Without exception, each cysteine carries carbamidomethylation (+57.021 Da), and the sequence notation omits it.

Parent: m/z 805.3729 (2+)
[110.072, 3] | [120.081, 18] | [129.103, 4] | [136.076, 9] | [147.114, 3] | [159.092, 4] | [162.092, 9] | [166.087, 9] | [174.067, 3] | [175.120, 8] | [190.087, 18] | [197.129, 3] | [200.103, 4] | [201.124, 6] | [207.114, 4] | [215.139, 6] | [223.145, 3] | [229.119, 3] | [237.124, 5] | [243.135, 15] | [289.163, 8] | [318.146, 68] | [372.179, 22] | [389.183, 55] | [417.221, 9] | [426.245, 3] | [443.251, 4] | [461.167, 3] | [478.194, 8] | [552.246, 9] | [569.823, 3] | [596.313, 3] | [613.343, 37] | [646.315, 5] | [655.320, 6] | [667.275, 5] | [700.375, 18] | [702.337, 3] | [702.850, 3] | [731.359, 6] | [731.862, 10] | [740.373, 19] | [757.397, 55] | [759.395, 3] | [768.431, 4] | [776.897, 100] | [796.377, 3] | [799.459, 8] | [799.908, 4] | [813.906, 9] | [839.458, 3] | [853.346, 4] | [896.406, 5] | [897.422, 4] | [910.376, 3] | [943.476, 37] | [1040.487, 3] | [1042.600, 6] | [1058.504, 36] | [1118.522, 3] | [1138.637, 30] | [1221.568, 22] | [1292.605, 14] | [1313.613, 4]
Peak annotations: 175.12 is y1, 289.16 is y2, 417.22 is y3, 613.34 is y5, 700.38 is y6, 757.40 is y7, 943.48 is y8, 1058.50 is y9, 1221.57 is y10, 1292.61 is y11, 190.09 is b1, 318.15 is b2, 389.18 is b3, 552.25 is b4, 667.28 is b5, 853.35 is b6, 910.38 is b7, 596.31 is y5-NH3, 740.37 is y7-NH3, 1040.49 is y9-H2O, 162.09 is a1, 796.38 is p-H2O++, 197.13 is internal-PV, 200.10 is internal-QA, 478.19 is internal-QAYD, 120.08 is imm. F, 136.08 is imm. Y, 159.09 is imm. W
Assignment: [Acetyl]-FQAYDWGSPVQNR
How sure: high, 99%
Modified residues: acetylation on the N-terminus
Formula: C73H100N20O22
Calculated mass: 1608.7321 Da
Bond coverage: 11 of 12
Protein: Gastric triacylglycerol lipase (LIPF, P07098)
Residues: 303-315
Protein's organism: Homo sapiens
Observed mass: 1608.731 Da
Order not fixed by the main ion series: P9-V10

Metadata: The specimen is from Homo sapiens. Enzymatic digestion was performed using trypsin. Fragmentation | HCD.